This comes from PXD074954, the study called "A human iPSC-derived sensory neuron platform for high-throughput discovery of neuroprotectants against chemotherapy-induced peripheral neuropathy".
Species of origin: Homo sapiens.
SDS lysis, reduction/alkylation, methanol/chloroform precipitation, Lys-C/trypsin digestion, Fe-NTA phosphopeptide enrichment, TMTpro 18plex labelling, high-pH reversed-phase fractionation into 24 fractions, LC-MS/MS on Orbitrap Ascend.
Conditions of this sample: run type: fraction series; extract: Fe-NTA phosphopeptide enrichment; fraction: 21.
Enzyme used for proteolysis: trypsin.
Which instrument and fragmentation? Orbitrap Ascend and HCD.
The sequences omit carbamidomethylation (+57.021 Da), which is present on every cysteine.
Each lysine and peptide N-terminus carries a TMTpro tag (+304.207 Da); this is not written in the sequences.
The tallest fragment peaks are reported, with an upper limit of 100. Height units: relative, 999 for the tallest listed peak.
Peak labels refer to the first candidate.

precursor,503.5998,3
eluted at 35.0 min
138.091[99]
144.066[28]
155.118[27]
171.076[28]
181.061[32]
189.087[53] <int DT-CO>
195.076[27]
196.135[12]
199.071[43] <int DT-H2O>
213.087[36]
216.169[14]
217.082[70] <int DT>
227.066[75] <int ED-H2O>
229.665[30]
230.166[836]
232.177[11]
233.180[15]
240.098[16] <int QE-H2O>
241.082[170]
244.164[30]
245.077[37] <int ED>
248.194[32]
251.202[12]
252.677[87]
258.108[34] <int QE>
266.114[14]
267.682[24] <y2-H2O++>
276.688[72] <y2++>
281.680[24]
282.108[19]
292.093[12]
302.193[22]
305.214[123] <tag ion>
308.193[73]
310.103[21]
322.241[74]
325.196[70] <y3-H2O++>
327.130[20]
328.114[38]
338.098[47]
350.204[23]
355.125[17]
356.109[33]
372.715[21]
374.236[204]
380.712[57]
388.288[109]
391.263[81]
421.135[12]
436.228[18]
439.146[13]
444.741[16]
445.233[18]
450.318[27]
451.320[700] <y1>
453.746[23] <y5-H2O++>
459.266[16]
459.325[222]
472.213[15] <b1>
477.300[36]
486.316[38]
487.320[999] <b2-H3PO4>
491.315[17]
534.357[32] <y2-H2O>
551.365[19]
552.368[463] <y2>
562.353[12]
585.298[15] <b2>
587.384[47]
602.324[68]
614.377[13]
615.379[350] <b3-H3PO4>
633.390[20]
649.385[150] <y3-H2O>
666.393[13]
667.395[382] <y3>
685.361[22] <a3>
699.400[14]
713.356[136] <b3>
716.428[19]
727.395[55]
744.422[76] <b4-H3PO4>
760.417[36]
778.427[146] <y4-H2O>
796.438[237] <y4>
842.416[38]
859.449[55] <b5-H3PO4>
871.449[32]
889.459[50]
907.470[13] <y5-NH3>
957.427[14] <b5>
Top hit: S(+79.97)IQEDTK [99%]
Modified residues: phosphorylation on S1
Molecular formula: C49[13C]14H108N11[15N]4O24P
Calculated monoisotopic mass: 1507.7780 Da
Cleavages seen: 6 of 6
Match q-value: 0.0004
Organism: Homo sapiens
Measured neutral mass: 1507.778 Da